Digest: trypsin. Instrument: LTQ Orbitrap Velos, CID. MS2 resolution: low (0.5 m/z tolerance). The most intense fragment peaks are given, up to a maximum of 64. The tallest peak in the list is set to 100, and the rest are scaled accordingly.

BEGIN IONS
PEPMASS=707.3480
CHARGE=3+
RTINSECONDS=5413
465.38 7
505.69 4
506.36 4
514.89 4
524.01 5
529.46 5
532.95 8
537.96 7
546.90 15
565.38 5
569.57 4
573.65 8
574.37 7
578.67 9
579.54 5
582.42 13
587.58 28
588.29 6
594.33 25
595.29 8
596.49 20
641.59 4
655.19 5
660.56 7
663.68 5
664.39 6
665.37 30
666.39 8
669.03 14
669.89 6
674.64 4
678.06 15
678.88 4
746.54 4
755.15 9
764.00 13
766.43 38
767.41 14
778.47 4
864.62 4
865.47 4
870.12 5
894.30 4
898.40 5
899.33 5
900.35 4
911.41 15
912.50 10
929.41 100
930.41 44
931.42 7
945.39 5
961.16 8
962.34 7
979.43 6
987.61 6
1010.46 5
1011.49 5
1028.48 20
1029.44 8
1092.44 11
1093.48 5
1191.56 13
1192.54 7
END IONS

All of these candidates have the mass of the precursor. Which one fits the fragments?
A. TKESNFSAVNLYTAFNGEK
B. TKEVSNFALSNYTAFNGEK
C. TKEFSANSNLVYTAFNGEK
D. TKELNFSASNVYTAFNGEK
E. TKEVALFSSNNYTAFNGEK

Option C: TKEFSANSNLVYTAFNGEK. Matched fragment ions of the b and y series: 15 for A, 13 for B, 21 for C, 17 for D and 15 for E.

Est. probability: 99%
Peak labels: {"y5": 594.33, "y6": 665.37, "y7": 766.43, "y8": 929.41, "y9": 1028.48, "y9(2+)": 514.89, "b6": 664.39, "b7": 778.47, "b9": 979.43, "b10": 1092.44, "b10(2+)": 546.90, "b11": 1191.56, "b11(2+)": 596.49, "b12(2+)": 678.06, "b14(2+)": 764.00, "b18(2+)": 987.61, "y8-18": 911.41, "b12-18(2+)": 669.03, "y5 13C": 595.29, "y6 13C": 666.39, "y7 13C": 767.41, "y8-18 13C": 912.50, "y8 13C": 930.41, "y9 13C": 1029.44, "b10 13C": 1093.48, "b11 13C": 1192.54}